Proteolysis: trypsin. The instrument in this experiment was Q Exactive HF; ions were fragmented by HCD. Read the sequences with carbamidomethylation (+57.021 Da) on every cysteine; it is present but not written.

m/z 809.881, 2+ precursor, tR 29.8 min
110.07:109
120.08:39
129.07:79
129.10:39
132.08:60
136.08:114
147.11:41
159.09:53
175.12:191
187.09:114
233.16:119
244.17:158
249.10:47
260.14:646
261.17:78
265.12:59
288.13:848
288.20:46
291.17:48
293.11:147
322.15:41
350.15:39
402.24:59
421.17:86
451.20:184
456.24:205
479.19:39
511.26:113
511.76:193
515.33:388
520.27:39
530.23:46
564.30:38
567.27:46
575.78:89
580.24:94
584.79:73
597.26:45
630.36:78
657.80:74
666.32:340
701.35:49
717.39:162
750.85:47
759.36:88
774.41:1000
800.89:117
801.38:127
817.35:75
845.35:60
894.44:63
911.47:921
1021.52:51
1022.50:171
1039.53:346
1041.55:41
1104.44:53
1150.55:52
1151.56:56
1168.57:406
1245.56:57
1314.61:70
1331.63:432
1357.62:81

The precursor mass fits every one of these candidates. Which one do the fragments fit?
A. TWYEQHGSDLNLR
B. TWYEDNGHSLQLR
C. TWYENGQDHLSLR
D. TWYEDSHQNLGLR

Final answer: A, TWYEQHGSDLNLR. b and y ions matched: 21 for A, 12 for B, 12 for C and 12 for D.

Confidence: confident
Peak annotations:
110.07 imm(H)
136.08 imm(Y)
159.09 imm(W)
175.12 y1
260.14 a2
265.12 int(YE-CO)
288.13 b2
288.20 y2
293.11 int(YE)
322.15 int(WY-CO)
350.15 int(WY)
402.24 y3
421.17 int(YEQ)
451.20 b3
456.24 y8++
479.19 int(WYE)
511.26 y9-H2O++
511.76 y9-NH3++
515.33 y4
520.27 y9++
575.78 y10-H2O++
580.24 b4
584.79 y10++
630.36 y5
657.80 y11-NH3++
666.32 y11++
717.39 y6
750.85 y12-NH3++
759.36 y12++
774.41 y7
801.38 precursor-NH3++
845.35 b6
894.44 y8-NH3
911.47 y8
1021.52 y9-H2O
1022.50 y9-NH3
1039.53 y9
1104.44 b9
1150.55 y10-H2O
1151.56 y10-H2O iso1
1168.57 y10
1314.61 y11-NH3
1331.63 y11